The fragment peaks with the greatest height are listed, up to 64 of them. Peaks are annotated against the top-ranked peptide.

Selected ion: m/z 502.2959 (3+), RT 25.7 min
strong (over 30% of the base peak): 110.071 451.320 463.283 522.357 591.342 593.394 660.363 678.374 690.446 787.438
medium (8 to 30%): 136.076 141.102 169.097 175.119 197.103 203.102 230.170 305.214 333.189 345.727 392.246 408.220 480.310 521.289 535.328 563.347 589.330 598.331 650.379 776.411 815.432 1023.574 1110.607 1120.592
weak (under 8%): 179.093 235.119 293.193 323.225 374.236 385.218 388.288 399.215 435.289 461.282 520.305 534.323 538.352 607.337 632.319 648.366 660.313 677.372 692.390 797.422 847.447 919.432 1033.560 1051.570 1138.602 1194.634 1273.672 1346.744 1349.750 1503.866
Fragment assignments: {"451.320": "y1 +K[TMTpro]", "522.357": "y2 +A", "593.394": "y3 +A", "690.446": "y4 +P", "345.727": "y4 2+", "392.246": "b1 +[TMTpro]-S", "463.283": "b2 +A", "591.342": "b3 +Q", "678.374": "b4 +S", "815.432": "b5 +H", "408.220": "b5 2+", "660.363": "b4-H2O", "797.422": "b5-H2O", "399.215": "b5-H2O 2+", "435.289": "a2", "563.347": "a3", "650.379": "a4", "787.438": "a5", "141.102": "internal PA-CO", "169.097": "internal PA", "235.119": "internal HP", "110.071": "imm. H", "305.214": "cleaved tag"}
Best candidate: [TMTpro]-SAQSHPAAK[TMTpro] [99%]
PTMs: a TMTpro tag on the N-terminus and a TMTpro tag on K9; Elemental formula: C53[13C]14H111N15[15N]4O19; Calculated monoisotopic mass: 1503.8655 Da; Bond coverage: 8 of 8; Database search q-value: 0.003; Protein's organism: Mus musculus; Measured neutral mass: 1503.866 Da; Stretches of unproven order: none

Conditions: This sample is of Mus musculus origin. Experimental condition: material: chondrocytes; extract: total protein (unenriched); fraction: 05. For digestion, trypsin was used. Instrument = Orbitrap Fusion Lumos.